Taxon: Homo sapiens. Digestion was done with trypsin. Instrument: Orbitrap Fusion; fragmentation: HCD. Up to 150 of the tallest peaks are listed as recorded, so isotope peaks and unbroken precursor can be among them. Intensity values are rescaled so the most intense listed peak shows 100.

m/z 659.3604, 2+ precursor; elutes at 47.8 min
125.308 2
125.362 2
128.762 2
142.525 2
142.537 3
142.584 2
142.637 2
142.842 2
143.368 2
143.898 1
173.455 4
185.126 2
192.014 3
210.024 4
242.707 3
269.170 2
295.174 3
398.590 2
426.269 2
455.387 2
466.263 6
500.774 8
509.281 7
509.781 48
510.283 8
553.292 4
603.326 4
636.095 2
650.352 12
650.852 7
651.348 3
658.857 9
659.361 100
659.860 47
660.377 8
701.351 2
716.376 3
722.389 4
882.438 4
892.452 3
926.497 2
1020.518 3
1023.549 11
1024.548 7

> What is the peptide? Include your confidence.
QR[+10.0083]PQATAEQIR[+10.0083] (prob. 99%)

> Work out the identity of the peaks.
m/z 185.126: y1
m/z 295.174: b2
m/z 426.269: y3
m/z 650.352: parent-H2O++
m/z 650.852: parent-H2O++ M+1
m/z 651.348: parent-H2O++ M+2
m/z 659.361: parent++
m/z 659.860: parent++ M+1
m/z 892.452: b8
m/z 926.497: y8
m/z 1020.518: b9
m/z 1023.549: y9
m/z 1024.548: y9 M+1

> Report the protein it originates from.
Ubiquitin-associated protein 2-like (UBAP2L, Q14157), residues 27 to 37.

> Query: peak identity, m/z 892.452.
It is b8 at m/z 892.452: the first 8 residues (QRPQATAE), charge 1+.